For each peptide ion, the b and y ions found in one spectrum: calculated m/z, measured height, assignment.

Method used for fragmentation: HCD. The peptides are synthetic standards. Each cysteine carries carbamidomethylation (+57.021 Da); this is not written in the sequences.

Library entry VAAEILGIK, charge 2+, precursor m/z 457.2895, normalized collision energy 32
147.113,11 = y1
171.113,62 = b2
242.150,7 = b3
260.197,6 = y2
317.218,33 = y3
371.193,10 = b4
372.237,1 = y7++
407.755,1 = y8++
430.302,28 = y4
484.277,19 = b5
543.386,25 = y5
597.361,4 = b6
672.429,23 = y6
743.466,100 = y7
814.503,68 = y8

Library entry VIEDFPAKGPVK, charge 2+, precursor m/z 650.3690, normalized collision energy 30
147.113,14 = y1
213.160,57 = b2
342.202,6 = b3
343.234,2 = y3
348.724,5 = y7++
400.255,19 = y4
422.258,9 = y8++
457.229,20 = b4
479.771,7 = y9++
528.350,10 = y5
544.293,42 = y10++
599.388,5 = y6
600.835,39 = y11++
604.298,5 = b5
696.440,86 = y7
843.509,35 = y8
958.536,44 = y9
1087.578,100 = y10
1153.625,6 = b11
1200.662,5 = y11

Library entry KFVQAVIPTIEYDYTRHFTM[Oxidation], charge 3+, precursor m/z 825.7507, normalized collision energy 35
166.053,49 = y1
267.101,50 = y2
276.171,26 = b2
287.671,2 = b5++
337.205,6 = b6++
354.168,2 = y5++
375.239,25 = b3
393.747,4 = b7++
404.692,4 = y6++
414.169,9 = y3
486.224,10 = y7++
492.797,3 = b9++
503.298,8 = b4
543.737,6 = y8++
551.228,10 = y4
574.335,27 = b5
625.269,13 = y9++
673.403,61 = b6
689.790,5 = y10++
707.329,11 = y5
746.332,7 = y11++
786.487,100 = b7
796.856,4 = y12++
808.377,21 = y6
845.383,37 = y13++
901.925,7 = y14++
963.012,3 = b16++
971.440,19 = y7
984.588,26 = b9
1031.542,3 = b17++
1086.467,20 = y8
1226.714,4 = b11
1249.531,18 = y9
1378.573,9 = y10

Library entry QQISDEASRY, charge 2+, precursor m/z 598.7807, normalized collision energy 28
182.081,27 = y1
257.124,14 = b2
370.208,6 = b3
425.214,6 = y3
496.251,19 = y4
625.294,22 = y5
740.321,24 = y6
827.353,100 = y7
940.437,55 = y8

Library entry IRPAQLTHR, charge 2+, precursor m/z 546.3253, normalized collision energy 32
175.119,45 = y1
270.192,31 = b2
312.178,5 = y2
411.733,21 = y7++
413.226,2 = y3
459.269,3 = b8++
489.783,4 = y8++
526.310,3 = y4
566.341,2 = b5
654.368,4 = y5
679.425,3 = b6
725.405,4 = y6
780.473,10 = b7
822.458,100 = y7
917.532,25 = b8

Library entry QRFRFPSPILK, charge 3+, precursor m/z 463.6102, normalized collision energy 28
147.113,30 = y1
260.197,12 = y2
294.672,4 = b4++
327.713,1 = y6++
368.206,3 = b5++
460.248,35 = b7++
470.334,3 = y4
508.775,4 = b8++
552.832,3 = y9++
565.317,100 = b9++
621.859,80 = b10++
654.419,4 = y6
801.487,2 = y7

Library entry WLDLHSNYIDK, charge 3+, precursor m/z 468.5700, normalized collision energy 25
147.113,25 = y1
262.140,15 = y2
438.714,26 = y7++
495.256,27 = y8++
552.770,46 = y9++
609.312,100 = y10++
652.330,8 = y5
739.362,38 = y6
876.421,8 = y7

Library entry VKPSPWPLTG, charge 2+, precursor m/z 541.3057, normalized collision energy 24
177.087,72 = y2
228.171,94 = b2
290.171,3 = y3
325.223,1 = b3
348.197,2 = b6++
387.224,47 = y4
396.724,36 = b7++
412.255,4 = b4
453.266,12 = b8++
491.771,2 = y9++
503.790,30 = b9++
509.308,1 = b5
573.303,2 = y5
670.356,14 = y6
695.388,33 = b6
757.388,2 = y7
792.440,2 = b7
854.441,100 = y8
905.524,55 = b8
982.536,4 = y9
1006.572,1 = b9

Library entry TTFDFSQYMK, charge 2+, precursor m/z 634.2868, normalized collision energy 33
147.113,30 = y1
203.103,57 = b2
278.153,13 = y2
441.217,31 = y3
569.275,16 = y4
656.307,33 = y5
803.376,65 = y6
918.403,82 = y7
1065.471,100 = y8
1166.519,6 = y9

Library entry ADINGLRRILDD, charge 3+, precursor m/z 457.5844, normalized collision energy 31
134.045,2 = y1
187.071,9 = b2
249.072,3 = y2
300.155,1 = b3
362.156,1 = y3
448.757,1 = b8++
450.767,1 = y7++
479.277,9 = y8++
505.299,1 = b9++
536.299,36 = y9++
561.841,1 = b10++
592.841,100 = y10++
619.354,1 = b11++
631.341,1 = y5
650.354,83 = y11++